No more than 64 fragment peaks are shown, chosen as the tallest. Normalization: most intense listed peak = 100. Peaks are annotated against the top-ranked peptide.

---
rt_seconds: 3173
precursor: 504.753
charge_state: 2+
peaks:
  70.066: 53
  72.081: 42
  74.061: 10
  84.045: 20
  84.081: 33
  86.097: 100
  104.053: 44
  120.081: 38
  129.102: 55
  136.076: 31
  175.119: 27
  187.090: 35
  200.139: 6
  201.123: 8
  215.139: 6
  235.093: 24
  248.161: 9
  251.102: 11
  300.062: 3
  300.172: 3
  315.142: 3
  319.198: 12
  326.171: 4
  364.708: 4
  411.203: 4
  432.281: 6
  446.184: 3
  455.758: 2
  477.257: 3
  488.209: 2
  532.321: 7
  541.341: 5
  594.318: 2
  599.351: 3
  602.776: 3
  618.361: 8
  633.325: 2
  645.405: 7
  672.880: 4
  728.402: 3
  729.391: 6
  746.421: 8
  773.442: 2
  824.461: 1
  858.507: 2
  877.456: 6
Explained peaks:
  74.061 imm. T
  84.045 imm. Q-NH3
  84.081 imm. K-NH3
  86.097 imm. L/I
  104.053 imm. M
  129.102 y1-H2O
  235.093 a2
  248.161 y2
  319.198 y3
  364.708 y6-H2O 2+
  432.281 y4
  446.184 internal MQW
  618.361 y5
  728.402 y6-H2O
  729.391 y6-NH3
  746.421 y6
  877.456 y7
ID: MMQWLATK (prob. 99%)
Chemical formula: C45H73N11O11S2 | Theoretical neutral mass: 1007.4932 Da | Matched intensity: 52% | Bonds covered: 6 of 7 | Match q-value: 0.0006 | Protein's organism: Mus musculus | Observed mass: 1007.491 Da | Order not fixed by the main ion series: T7-K8

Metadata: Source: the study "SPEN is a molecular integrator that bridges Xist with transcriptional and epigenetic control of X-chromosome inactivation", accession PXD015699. The sample was prepared from Mus musculus. The sample: material: nuclear extract; extract: GFP-trap immunoprecipitate. The digestion used trypsin. Which instrument and fragmentation? Q Exactive HF-X and HCD.